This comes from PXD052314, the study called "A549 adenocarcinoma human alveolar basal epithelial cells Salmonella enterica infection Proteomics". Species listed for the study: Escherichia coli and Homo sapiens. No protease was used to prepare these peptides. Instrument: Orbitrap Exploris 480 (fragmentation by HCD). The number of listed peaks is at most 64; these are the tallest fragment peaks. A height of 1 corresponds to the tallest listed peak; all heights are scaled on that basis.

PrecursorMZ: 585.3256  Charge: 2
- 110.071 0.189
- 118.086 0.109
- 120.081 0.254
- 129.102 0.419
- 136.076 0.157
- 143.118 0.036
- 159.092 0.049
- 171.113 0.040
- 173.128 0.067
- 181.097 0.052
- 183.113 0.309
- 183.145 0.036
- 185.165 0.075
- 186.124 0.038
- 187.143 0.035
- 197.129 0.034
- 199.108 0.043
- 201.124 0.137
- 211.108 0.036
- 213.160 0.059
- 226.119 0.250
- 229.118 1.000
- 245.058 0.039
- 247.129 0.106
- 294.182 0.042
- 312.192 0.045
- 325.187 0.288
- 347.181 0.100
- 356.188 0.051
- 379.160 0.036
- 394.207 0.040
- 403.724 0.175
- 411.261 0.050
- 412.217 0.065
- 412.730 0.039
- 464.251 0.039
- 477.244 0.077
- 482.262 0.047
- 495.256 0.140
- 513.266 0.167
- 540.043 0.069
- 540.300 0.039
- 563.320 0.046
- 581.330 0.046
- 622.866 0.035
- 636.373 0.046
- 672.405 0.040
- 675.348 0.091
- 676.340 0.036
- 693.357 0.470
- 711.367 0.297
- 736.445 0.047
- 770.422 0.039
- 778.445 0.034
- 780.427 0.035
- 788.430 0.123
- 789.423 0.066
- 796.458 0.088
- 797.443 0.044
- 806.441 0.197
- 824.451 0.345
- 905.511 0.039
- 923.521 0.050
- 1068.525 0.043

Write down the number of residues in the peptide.
Peptide length = 11 residues.

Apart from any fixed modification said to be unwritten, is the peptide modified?
No modifications to list.

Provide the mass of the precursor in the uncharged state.
1168.637 Da, obtained as 2 × (m/z − 1.00728).

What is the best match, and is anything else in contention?
PQVSTPTLVEV
Estimated confidence: near certain, 99%
Other candidates: n/a

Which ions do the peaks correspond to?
[(229.118, "y2-H2O"), (693.357, "b7-H2O"), (824.451, "b8"), (711.367, "b7"), (325.187, "b3"), (226.119, "b2"), (806.441, "b8-H2O"), (513.266, "b5"), (495.256, "b5-H2O"), (118.086, "y1"), (247.129, "y2"), (796.458, "a8"), (185.165, "internal LV-CO"), (412.217, "b4"), (213.160, "internal LV"), (181.097, "internal TP-H2O"), (923.521, "b9"), (411.261, "internal PTLV"), (312.192, "internal PTL"), (199.108, "internal TP"), (294.182, "internal PTL-H2O"), (171.113, "internal TP-CO"), (394.207, "b4-H2O"), (905.511, "b9-H2O"), (540.300, "internal PTLVE")]

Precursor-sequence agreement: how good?
The mass error is +2.3 ppm, as the calculated m/z is 585.3243.

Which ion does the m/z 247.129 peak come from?
m/z 247.129 represents y2, namely the last 2 residues (EV), charge 1+.

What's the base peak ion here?
The peak at m/z 229.118 is y2-H2O: the last 2 residues (EV), charge 1+ after loss of water.